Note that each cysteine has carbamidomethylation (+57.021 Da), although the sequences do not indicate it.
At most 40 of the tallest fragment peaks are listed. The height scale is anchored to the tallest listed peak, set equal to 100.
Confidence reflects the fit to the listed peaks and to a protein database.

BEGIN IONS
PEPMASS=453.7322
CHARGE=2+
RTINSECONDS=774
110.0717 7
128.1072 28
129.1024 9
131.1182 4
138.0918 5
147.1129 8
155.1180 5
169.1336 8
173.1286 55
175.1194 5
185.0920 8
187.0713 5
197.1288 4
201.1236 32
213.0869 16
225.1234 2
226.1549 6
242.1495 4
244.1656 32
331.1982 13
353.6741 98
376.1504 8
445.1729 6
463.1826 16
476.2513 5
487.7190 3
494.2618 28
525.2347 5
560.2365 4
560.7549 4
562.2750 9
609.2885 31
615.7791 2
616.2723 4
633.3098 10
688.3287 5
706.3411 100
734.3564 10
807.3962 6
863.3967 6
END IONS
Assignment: VTPDYSPK
Confidence: 0.99
PTMs: none; Chemical formula: C41H63N9O14; Monoisotopic mass: 905.4494 Da; Precursor mass error: +0.4 ppm; From protein: Tetratricopeptide repeat protein 5 (TTC5, Q8N0Z6); Location: 80-87; Taxon: Homo sapiens; Neutral mass: 905.450 Da; Order not fixed by the main ion series: none
Fragment matches: 706.3411 -> y(6); 353.6741 -> y(6)++; 173.1286 -> a(2); 244.1656 -> y(2); 201.1236 -> b(2); 609.2885 -> y(5); 494.2618 -> y(4); 463.1826 -> int(PDYS); 213.0869 -> int(PD); 331.1982 -> y(3); 129.1024 -> y(1)-H2O; 147.1129 -> y(1); 185.0920 -> int(SP); 376.1504 -> int(PDY); 807.3962 -> y(7); 226.1549 -> y(2)-H2O; 476.2513 -> y(4)-H2O; 688.3287 -> y(6)-H2O; 560.2365 -> int(PDYSP)

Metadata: The sample was obtained from Homo sapiens. Acquired with HCD fragmentation.